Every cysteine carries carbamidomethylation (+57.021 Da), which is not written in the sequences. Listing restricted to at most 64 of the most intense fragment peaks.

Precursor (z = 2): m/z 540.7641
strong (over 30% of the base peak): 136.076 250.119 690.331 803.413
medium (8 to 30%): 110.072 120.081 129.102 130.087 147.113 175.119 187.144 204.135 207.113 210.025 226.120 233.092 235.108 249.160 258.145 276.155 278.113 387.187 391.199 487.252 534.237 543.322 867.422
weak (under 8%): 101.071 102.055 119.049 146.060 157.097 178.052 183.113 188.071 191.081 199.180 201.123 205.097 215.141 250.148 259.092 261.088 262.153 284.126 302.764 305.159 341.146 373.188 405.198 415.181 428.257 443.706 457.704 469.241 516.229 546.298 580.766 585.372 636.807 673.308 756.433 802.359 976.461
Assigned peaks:
147.113 → y_1 +K
276.155 → y_2 +E
405.198 → y_3 +E
534.237 → y_4 +E
690.331 → y_6 +GV
803.413 → y_7 +L
278.113 → b_2 +NY
391.199 → b_3 +L
129.102 → y_1-H2O
130.087 → y_1-NH3
258.145 → y_2-H2O
387.187 → y_3-H2O
516.229 → y_4-H2O
673.308 → y_6-NH3
261.088 → b_2-NH3
373.188 → b_3-H2O
250.119 → a_2
157.097 → GV internal
259.092 → EE internal
415.181 → GVEE internal
102.055 → immonium E
136.076 → immonium Y
Top hit: NYLGVEEEK [0.99]
Modified residues: none | Chemical formula: C47H73N11O18 | Theoretical neutral mass: 1079.5135 Da | Precursor error: +0.1 ppm | Matched intensity: 58% | Bonds covered: 6 of 8 | Neutral mass: 1079.514 Da | Residues whose order the peaks leave open: N1-Y2, G4-V5

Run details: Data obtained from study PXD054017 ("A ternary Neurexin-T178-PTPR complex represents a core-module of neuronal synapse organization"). Organisms in this study: Mus musculus and Rattus norvegicus. Enzymatic digestion was performed using trypsin.